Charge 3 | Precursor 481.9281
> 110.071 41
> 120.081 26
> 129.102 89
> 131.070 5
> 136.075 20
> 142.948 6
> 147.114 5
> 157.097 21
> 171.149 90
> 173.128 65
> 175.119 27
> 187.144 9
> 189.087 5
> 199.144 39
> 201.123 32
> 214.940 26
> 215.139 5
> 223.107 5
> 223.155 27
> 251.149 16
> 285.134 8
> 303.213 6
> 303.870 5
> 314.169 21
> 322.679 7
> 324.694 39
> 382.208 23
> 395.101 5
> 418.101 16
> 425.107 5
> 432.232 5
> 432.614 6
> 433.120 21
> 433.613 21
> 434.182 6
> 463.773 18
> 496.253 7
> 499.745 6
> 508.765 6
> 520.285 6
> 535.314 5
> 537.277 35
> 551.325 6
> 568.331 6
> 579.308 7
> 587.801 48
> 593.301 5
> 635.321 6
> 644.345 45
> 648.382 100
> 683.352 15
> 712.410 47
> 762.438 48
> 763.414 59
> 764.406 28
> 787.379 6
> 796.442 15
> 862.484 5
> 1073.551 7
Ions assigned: a2 at 129.102; y10²⁺ at 587.801; y11²⁺ at 644.345; imm H at 110.071; y9²⁺ at 537.277; y1 at 175.119; b2 at 157.097; imm Y at 136.075; y5 at 683.352; y6 at 796.442; y9 at 1073.551; y8²⁺ at 508.765; y4 at 568.331; y2 at 303.213
Proposed sequence: GVLTGGYLDQHKR 99%
Modifications: none
Calculated mass: 1442.7630 Da
Mass error: -0.4 ppm
Matched intensity: 30%
Bond coverage: 9 of 12
Protein: Structural maintenance of chromosomes protein 3 (SMC3, P47037)
Location: 670-682
Organism: Saccharomyces cerevisiae
Observed mass: 1442.762 Da

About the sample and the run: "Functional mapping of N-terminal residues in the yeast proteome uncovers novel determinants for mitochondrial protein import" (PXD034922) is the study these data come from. Taxonomy: Saccharomyces cerevisiae. Recorded for this sample: strain: BY4741; material: cells; genotype: NAT3-protein A tagged; treatment: bait Nat3p (NatB); extract: IgG affinity purification of translating ribosomes (sel-TRAP). The proteins had been digested by trypsin. Instrument = Q Exactive; fragmentation = HCD.